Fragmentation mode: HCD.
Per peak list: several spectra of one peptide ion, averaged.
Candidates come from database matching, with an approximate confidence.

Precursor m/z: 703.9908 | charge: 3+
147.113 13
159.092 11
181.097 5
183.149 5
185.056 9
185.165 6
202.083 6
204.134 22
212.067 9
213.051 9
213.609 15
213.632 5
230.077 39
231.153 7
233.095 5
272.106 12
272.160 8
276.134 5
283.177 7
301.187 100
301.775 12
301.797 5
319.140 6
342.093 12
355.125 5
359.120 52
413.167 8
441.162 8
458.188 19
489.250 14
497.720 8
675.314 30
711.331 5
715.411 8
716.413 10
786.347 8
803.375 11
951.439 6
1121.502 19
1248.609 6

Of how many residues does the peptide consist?
A total of 20 residues.

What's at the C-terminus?
K (lysine).

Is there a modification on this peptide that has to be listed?
Yes, it is modified: oxidation on I9.

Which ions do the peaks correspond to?
147.113: y1 | 204.134: y2 | 301.187: y3 | 489.250: y5 | 675.314: y7 | 803.375: y8 | 1121.502: y11 | 230.077: b2 | 359.120: b3 | 458.188: b4 | 283.177: y3-H2O | 786.347: y8-NH3 | 212.067: b2-H2O | 213.051: b2-NH3 | 342.093: b3-NH3 | 441.162: b4-NH3 | 711.331: b7-H2O | 202.083: a2 | 233.095: int. TM | 272.160: int. LGT | 276.134: int. FQ | 319.140: int. GNF

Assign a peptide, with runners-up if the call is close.
DNEVLGTMI[Oxidation]GNFQGEGMPGK (confidence 99%)

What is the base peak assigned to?
m/z 301.187 corresponds to y3, i.e. the last 3 residues (PGK), charge 1+.

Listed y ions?
y1, y2, y3, y5, y7, y8 and y11.